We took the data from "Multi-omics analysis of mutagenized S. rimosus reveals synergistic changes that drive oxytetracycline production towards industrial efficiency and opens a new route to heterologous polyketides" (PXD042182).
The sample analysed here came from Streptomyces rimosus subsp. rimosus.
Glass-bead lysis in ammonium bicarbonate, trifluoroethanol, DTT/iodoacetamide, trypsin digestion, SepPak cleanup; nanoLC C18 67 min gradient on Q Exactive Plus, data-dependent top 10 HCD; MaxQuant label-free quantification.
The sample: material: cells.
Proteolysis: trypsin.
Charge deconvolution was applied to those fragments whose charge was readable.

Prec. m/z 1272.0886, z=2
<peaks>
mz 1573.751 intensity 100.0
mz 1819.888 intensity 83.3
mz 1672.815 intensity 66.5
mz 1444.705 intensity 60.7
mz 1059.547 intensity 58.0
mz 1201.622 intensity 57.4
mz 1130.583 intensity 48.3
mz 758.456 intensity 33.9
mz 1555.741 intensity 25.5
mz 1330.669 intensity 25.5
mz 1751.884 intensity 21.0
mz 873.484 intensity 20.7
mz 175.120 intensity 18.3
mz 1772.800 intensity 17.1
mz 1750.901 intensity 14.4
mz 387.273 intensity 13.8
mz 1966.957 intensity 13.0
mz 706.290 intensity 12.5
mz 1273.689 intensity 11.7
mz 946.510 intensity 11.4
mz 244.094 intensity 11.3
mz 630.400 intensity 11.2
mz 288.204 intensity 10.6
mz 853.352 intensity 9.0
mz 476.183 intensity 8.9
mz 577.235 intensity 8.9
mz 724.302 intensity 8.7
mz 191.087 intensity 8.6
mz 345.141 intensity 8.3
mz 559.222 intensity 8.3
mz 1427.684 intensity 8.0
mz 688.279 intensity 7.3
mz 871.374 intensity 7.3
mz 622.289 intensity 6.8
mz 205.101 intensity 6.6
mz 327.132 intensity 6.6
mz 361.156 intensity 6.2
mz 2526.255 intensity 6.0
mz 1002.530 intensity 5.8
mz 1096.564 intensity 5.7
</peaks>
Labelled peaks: {"y1 +R": 175.120, "y2 +L": 288.204, "y3 +V": 387.273, "y6 +SGV": 630.400, "y7 +Q": 758.456, "y8 +D": 873.484, "y9 +E": 1002.530, "y10 +G": 1059.547, "y11 +A": 1130.583, "y12 +A": 1201.622, "y13 +E": 1330.669, "y14 +N": 1444.705, "y15 +E": 1573.751, "y16 +V": 1672.815, "y17 +F": 1819.888, "y18 +F": 1966.957, "b3 +TMQ": 361.156, "b4 +D": 476.183, "b5 +T": 577.235, "b6 +F": 724.302, "b7 +F": 871.374, "y14-NH3": 1427.684, "y15-H2O": 1555.741, "b5-H2O": 559.222, "b6-H2O": 706.290, "b7-H2O": 853.352, "a2": 205.101, "internal QD": 244.094, "internal QDT-H2O": 327.132, "internal QDT": 345.141}
Assignment: TMQDTFFVENEAAGEDQSGVVLR (0.99)
PTMs: none | Formula: C108H167N29O40S | Theoretical neutral mass: 2542.1646 Da | Precursor mass error: -0.8 ppm | Bond coverage: 18 of 22 | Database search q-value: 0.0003 | Protein: Phenylalanine--tRNA ligase alpha subunit (pheS, A0ABY3ZAG5) | Protein positions: 170-192 | Protein's organism: Streptomyces rimosus | Observed mass: 2542.163 Da